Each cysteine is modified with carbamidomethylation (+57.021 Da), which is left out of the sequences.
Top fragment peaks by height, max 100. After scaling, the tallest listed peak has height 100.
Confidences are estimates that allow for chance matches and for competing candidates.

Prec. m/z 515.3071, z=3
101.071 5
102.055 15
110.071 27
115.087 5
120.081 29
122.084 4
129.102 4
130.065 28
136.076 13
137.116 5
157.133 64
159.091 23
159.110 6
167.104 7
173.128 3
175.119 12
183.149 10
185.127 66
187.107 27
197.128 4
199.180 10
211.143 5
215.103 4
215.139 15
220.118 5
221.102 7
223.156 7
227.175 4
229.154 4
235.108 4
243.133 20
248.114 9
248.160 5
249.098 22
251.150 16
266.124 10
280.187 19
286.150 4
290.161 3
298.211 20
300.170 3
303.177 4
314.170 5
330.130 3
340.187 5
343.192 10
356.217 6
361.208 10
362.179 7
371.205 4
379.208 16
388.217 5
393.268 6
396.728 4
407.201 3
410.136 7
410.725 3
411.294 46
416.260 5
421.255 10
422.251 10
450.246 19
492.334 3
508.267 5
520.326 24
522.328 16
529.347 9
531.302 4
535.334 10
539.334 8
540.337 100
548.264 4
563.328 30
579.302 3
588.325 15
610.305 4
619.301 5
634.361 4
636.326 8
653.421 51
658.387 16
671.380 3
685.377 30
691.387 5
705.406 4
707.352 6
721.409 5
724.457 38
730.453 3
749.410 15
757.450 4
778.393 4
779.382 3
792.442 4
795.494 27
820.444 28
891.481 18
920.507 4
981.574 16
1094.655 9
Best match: AIQHLWAAIEIIR[Label:13C(6)15N(4)]
Confidence in the match: very likely
Chemical formula: C66[13C]6H116N16[15N]4O17
Calculated monoisotopic mass: 1542.8910 Da
Precursor mass error: +5.5 ppm
Bonds covered: 9 of 12
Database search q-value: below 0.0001
Protein match: Zinc finger MYND domain-containing protein 11 (ZMYND11, Q15326)
Measured neutral mass: 1542.899 Da
Stretches of unproven order: A1-I2, Q3-H4, I12-R13
Annotated peaks: y4 540.34, b2 185.13, a2 157.13, y5 653.42, y3 411.29, y6 724.46, b5 563.33, b7 820.44, y7 795.49, H immonium 110.07, W immonium 159.09, y2 298.21, IE internal 243.13, b4 450.25, b8 891.48, y8 981.57, y4-H2O 522.33, HL internal 251.15, IQH internal 379.21, E immonium 102.06, IE-CO internal 215.14, b6 749.41, II-CO internal 199.18, a4 422.25, a5 535.33, QH internal 266.12, y9 1094.66, HL-CO internal 223.16, IEI internal 356.22, AIE internal 314.17, Q immonium 101.07, HLWA internal 508.27, a6 721.41, LWA internal 371.21, II internal 227.18, b7(2+) 410.73, LW internal 300.17, b12-H2O(2+) 671.38

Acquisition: Taxon: Homo sapiens. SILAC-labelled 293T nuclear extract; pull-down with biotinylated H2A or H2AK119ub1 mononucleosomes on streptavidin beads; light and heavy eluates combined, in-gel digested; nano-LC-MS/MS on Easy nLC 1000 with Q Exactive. Conditions of this sample: strain: HEK293T; material: nuclear extract pull-down; extract: mononucleosome pull-down, in-gel digest; bait: H2AK119ub1 mononucleosome and unmodified H2A mononucleosome mixed. Proteins were cut into peptides with trypsin. Fragmentation was carried out by HCD, with Q Exactive as the instrument.